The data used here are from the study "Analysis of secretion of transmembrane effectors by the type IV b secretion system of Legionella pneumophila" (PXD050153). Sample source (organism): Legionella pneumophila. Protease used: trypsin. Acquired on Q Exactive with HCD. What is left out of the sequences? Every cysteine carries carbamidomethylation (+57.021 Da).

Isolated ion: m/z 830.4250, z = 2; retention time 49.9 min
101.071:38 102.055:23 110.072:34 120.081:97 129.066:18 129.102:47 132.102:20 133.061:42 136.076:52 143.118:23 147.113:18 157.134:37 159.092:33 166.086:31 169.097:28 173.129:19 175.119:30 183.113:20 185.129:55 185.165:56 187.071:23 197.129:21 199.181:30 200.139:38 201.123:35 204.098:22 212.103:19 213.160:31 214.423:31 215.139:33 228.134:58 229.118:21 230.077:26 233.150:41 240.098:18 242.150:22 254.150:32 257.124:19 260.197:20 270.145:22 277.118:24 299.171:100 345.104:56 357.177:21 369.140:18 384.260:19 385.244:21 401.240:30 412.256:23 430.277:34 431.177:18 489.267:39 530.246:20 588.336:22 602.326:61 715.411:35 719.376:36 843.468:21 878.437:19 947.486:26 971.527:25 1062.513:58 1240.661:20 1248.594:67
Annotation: [(147.113, "y1"), (260.197, "y2"), (489.267, "y4"), (588.336, "y5"), (719.376, "y6"), (947.486, "y8"), (1062.513, "y9"), (1248.594, "y10"), (185.129, "b2"), (299.171, "b3"), (412.256, "b4"), (129.102, "y1-H2O"), (157.134, "a2"), (384.260, "a4"), (102.055, "immonium E"), (159.092, "immonium W")]
Proposed sequence: ALNLWDEVMVNDLK
How sure: 99%
Modifications: none
Theoretical neutral mass: 1658.8338 Da
Mass error: +1.0 ppm
Explained intensity: 30%
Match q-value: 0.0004
Observed mass: 1658.835 Da
Order taken from the database: A1-L2, E7-V8, N11-D12